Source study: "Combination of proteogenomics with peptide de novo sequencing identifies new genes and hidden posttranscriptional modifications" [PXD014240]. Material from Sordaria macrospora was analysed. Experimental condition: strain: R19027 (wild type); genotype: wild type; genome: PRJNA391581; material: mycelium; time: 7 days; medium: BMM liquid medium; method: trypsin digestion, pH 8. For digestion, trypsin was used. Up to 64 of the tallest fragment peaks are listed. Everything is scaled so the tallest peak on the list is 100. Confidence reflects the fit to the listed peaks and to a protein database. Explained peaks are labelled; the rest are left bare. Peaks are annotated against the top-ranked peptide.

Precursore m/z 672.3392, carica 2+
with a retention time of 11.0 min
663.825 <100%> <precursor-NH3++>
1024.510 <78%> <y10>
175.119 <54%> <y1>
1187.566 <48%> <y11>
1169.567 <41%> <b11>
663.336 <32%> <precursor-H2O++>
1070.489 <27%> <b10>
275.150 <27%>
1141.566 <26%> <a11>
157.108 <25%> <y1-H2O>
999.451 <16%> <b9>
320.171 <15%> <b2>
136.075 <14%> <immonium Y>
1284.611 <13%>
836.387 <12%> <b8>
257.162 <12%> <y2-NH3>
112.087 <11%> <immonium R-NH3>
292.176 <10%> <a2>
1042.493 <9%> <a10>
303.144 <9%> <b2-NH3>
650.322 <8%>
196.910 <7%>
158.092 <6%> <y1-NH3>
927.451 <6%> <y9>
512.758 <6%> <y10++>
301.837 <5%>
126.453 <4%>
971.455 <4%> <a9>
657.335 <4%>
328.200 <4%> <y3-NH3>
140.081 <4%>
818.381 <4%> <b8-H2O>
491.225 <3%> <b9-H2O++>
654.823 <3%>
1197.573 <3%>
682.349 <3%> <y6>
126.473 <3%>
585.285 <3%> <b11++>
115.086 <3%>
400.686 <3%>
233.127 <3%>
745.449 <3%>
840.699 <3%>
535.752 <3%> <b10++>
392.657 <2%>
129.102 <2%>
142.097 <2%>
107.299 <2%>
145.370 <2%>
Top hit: RYPSGTSSYAVR - high
Molecular formula: C58H90N18O19
Monoisotopic mass: 1342.6630 Da
Error: +0.7 ppm
Matched intensity: 85%
Bond coverage: 8 of 11
Source protein: Rap-GAP domain-containing protein (SMACR_04481, A0A8S8ZYB2)
Organism: Sordaria macrospora